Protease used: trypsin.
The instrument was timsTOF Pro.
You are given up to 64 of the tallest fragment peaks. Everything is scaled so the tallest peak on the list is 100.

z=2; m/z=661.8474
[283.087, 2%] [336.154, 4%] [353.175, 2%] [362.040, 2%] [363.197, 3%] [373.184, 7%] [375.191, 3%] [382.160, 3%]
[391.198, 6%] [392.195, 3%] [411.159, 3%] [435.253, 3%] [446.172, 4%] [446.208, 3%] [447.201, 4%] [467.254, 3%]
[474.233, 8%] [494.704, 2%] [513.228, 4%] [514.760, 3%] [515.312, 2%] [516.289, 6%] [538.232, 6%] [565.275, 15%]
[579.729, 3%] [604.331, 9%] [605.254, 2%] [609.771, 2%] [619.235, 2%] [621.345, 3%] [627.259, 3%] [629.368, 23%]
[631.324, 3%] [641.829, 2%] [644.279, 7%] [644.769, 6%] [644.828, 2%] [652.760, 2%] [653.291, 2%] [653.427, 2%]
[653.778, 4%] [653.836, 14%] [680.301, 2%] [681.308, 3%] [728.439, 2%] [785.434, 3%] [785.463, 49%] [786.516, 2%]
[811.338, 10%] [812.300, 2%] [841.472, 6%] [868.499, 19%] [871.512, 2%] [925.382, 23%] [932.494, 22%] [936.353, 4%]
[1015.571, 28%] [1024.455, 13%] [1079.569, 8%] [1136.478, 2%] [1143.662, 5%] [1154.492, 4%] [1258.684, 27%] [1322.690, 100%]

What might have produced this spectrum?
#1 DKFM[Oxidation]GVLQNVR - 99%

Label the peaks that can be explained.
516.29 → y4
629.37 → y5
728.44 → y6
785.46 → y7
932.49 → y8
1079.57 → y9
604.33 → y10²⁺
391.20 → b3
538.23 → b4
868.50 → y8-CH4SO
1015.57 → y9-CH4SO
1143.66 → y10-CH4SO
373.18 → b3-H2O
474.23 → b4-CH4SO
363.20 → a3
1322.69 → prec

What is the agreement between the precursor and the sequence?
The computed m/z is 661.8479; the error is therefore -0.8 ppm.